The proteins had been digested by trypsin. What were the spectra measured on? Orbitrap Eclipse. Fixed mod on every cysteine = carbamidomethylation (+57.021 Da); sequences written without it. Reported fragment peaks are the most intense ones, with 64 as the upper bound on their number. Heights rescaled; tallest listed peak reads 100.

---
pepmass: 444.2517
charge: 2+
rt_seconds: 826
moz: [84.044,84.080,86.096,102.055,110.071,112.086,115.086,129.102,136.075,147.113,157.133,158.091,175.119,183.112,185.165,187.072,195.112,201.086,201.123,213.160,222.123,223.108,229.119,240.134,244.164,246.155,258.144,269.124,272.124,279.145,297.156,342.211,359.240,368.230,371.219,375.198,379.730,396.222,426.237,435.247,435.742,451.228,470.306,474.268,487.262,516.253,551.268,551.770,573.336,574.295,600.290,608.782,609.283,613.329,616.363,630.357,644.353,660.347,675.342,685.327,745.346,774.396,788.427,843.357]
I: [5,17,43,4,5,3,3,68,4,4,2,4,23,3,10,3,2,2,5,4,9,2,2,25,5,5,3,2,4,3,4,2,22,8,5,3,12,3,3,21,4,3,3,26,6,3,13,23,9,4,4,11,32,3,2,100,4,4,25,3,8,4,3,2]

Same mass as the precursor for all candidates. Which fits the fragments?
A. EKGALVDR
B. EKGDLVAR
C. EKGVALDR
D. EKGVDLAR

EKGVDLAR, labeled D. A count of matched b and y ions gives 5 for A, 6 for B, 6 for C and 8 for D.

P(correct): 99%
Assigned peaks: 84.044 is E-H2O immonium, 84.080 is K-NH3 immonium, 86.096 is L/I immonium, 102.055 is a1, 112.086 is R-NH3 immonium, 158.091 is y1-NH3, 175.119 is y1, 201.123 is DL-CO internal, 229.119 is DL internal, 240.134 is b2-H2O, 246.155 is y2, 258.144 is b2, 272.124 is GVD internal, 297.156 is b3-H2O, 342.211 is y3-NH3, 359.240 is y3, 371.219 is y7-NH3 2+, 379.730 is y7 2+, 396.222 is b4-H2O, 435.247 is p-H2O 2+, 435.742 is p-NH3 2+, 474.268 is y4, 573.336 is y5, 613.329 is y6-NH3, 630.357 is y6